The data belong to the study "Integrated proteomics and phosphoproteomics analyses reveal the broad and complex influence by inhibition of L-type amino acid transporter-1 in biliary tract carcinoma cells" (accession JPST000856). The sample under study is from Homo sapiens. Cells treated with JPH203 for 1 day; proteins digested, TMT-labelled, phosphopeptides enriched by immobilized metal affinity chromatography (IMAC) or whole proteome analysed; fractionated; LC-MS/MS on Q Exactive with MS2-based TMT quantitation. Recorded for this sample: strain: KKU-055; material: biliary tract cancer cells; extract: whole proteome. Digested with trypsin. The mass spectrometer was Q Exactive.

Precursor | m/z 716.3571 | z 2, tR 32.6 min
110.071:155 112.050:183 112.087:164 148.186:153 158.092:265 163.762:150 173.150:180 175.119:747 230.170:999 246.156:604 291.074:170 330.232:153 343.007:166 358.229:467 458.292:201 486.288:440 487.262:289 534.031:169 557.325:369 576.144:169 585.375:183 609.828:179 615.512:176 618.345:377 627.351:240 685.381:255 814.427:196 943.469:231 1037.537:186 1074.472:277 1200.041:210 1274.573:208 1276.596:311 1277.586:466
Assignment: [TMT6plex]-QQAQEENEAR, 0.99
Modifications: a TMT 6/10/11-plex tag on the N-terminus; Monoisotopic mass: 1430.6953 Da; Precursor mass error: +3.1 ppm; Bond coverage: 8 of 9; Protein: Doublesex- and mab-3-related transcription factor A2 (DMRTA2, Q96SC8); Protein positions: 118-127; Species: Homo sapiens; Stretches of unproven order: N7-E8
Peaks accounted for: y(1) 175.119; y(2) 246.156; y(9) 1074.472; b(1) 358.229; b(2) 486.288; b(3) 557.325; b(4) 685.381; b(5) 814.427; b(6) 943.469; y(1)-NH3 158.092; a(1) 330.232; a(2) 458.292; Imm-R-NH3 112.087; whole tag 230.170